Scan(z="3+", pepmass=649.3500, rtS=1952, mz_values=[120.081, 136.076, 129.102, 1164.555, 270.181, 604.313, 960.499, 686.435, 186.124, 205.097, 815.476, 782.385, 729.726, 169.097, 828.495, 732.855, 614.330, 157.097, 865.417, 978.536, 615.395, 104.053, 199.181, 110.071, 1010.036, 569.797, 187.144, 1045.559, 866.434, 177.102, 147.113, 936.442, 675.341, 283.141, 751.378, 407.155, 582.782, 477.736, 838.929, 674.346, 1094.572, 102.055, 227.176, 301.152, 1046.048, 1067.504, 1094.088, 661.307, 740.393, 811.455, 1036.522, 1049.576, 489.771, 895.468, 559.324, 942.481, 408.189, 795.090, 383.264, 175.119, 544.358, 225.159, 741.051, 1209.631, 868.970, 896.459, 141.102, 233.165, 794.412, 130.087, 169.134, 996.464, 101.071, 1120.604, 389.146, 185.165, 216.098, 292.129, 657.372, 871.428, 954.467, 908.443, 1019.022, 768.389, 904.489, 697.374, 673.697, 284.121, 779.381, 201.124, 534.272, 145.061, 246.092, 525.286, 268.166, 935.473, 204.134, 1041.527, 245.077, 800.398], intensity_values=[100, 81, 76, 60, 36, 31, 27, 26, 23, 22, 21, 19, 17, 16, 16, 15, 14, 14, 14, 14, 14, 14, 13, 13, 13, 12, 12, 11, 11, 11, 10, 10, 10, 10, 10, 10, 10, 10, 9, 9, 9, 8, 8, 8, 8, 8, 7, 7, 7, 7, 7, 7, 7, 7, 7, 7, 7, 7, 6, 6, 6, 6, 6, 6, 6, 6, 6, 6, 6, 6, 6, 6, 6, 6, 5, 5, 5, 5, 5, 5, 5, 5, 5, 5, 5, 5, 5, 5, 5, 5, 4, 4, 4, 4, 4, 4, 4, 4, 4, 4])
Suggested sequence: GVLLVDGKPAMNFPVCTGK, secure
Modifications: none; Elemental formula: C87H144N22O24S2; Calculated monoisotopic mass: 1945.0165 Da; Share of listed intensity explained: 41%; Protein's organism: Akkermansia muciniphila; Measured neutral mass: 1945.028 Da
Explained peaks:
| m/z | ion |
|---|---|
| 104.053 | Imm-M |
| 120.081 | Imm-F |
| 129.102 | a2 |
| 130.087 | y1-17 |
| 147.113 | y1 |
| 157.097 | b2 |
| 186.124 | y2-18 |
| 204.134 | y2 |
| 270.181 | b3 |
| 301.152 | DGK internal |
| 383.264 | b4 |
| 408.189 | y4 |
| 582.782 | y11^2 |
| 604.313 | y6 |
| 675.341 | y13^2 |
| 732.855 | y14^2 |
| 751.378 | y7 |
| 782.385 | y15^2 |
| 838.929 | y16^2 |
| 865.417 | y8 |
| 895.468 | y17^2 |
| 996.464 | y9 |
| 1067.504 | y10 |
| 1164.555 | y11 |

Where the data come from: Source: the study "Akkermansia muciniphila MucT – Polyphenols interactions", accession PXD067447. The sample comes from Akkermansia muciniphila ATCC BAA-835. For digestion, trypsin was used. These are HCD spectra acquired on Orbitrap Exploris 480.